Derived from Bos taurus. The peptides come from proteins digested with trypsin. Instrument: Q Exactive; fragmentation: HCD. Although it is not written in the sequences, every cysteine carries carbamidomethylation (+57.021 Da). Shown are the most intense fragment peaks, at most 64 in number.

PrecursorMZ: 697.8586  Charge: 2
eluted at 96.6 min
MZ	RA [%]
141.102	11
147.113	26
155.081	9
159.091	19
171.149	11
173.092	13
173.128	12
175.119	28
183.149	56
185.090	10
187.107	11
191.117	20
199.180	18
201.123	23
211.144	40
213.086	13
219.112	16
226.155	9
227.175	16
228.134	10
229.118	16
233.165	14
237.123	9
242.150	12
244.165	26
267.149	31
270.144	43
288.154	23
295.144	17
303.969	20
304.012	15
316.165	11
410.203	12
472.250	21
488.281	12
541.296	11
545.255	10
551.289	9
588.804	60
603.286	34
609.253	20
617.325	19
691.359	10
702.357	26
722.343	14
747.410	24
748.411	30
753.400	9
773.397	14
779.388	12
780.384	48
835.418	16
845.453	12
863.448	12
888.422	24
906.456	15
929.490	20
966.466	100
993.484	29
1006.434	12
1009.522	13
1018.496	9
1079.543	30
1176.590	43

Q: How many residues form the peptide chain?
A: 11 residues in total.

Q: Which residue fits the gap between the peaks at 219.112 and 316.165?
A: Spacing 97.053 -> proline (P), residue mass 97.053.

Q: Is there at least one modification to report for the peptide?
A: None to report.

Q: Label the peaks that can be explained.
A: 175.119 is y1, 488.281 is y4, 617.325 is y5, 780.384 is y6, 966.466 is y7, 1079.543 is y8, 588.804 is y9^2+, 219.112 is b2, 316.165 is b3, 191.117 is a2, 159.091 is Imm-W

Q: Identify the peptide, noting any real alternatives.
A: AFPLWYEEALR
Reliability: confident

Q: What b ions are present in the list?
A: b2 and b3.